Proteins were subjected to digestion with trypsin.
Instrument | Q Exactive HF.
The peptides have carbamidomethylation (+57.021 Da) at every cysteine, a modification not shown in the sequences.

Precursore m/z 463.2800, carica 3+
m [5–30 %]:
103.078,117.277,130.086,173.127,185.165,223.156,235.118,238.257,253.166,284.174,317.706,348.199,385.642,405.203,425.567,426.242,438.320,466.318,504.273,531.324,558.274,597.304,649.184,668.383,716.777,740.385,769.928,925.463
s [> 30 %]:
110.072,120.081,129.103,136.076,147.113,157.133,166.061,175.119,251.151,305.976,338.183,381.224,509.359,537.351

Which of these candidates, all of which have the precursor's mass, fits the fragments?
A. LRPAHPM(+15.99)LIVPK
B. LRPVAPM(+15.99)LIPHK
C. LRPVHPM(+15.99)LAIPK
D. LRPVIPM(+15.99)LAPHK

Chosen: B (LRPVAPM(+15.99)LIPHK). Matched b and y ion counts: 1 for A, 7 for B, 2 for C and 4 for D.

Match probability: 99%
Assignments:
y1 147.113
y2 284.174
y3 381.224
y7^2 426.242
b4 466.318
b5 537.351
b6^2 317.706
y1-18 129.103
y1-17 130.086
b2-17 253.166
b3-18^2 175.119
a4 438.320
a5 509.359
PH internal 235.118
immonium H 110.072